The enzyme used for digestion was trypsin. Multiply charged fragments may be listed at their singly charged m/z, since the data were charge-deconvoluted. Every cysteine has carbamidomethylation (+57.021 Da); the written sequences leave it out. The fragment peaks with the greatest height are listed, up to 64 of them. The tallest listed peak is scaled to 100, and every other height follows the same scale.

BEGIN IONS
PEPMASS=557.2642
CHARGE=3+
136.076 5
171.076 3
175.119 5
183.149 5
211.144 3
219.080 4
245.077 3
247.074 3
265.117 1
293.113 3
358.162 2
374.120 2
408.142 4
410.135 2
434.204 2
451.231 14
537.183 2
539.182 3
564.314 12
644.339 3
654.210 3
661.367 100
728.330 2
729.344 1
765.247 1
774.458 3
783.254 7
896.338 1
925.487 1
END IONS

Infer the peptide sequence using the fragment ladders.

The neutral mass is 1668.771 Da for the 3+ precursor at m/z 557.2642.

The y ions, taken from the C-terminus, build up from water plus a proton (19.018):
y1 175.119: +156.101 = R
y3 451.231: +276.112 = possibly E + F (order not shown)
y4 564.314: +113.083 = L/I
y5 661.367: +97.053 = P
y6 774.458: +113.091 = L/I
MH+ - last y ion: 895.32 = a stretch of undetermined residues

b series | from N-terminus | start H+ (1.007):
b2 247.074: +246.067 = possibly D + M (order not shown)
b3 410.135: +163.061 = Y
b4 539.182: +129.047 = E
b5 654.210: +115.028 = D
b6 783.254: +129.044 = E
b7 896.338: +113.084 = L/I

These steps get as far as <gap 246.067>YEDELLPL<gap 276.112>R, leaving the gaps open. Each L may be isoleucine.

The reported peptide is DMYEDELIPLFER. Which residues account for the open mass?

DM accounts for the 246.067 gap (calc. 246.067).
FE accounts for the 276.112 gap (calc. 276.111).
Calculated mass 1668.771 Da; observed 1668.771 Da.

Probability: 0.99
Labelled peaks: 661.37 is y5; 451.23 is y3; 564.31 is y4; 783.25 is b6; 175.12 is y1; 136.08 is imm Y; 183.15 is int(IP-CO); 219.08 is a2; 408.14 is int(YED); 539.18 is b4; 211.14 is int(IP); 293.11 is int(YE); 644.34 is y5-NH3; 247.07 is b2; 774.46 is y6; 245.08 is int(ED); 654.21 is b5; 537.18 is int(YEDE); 358.16 is int(DEL); 374.12 is int(EDE); 434.20 is y3-NH3; 410.14 is b3; 765.25 is b6-H2O; 265.12 is int(YE-CO); 896.34 is b7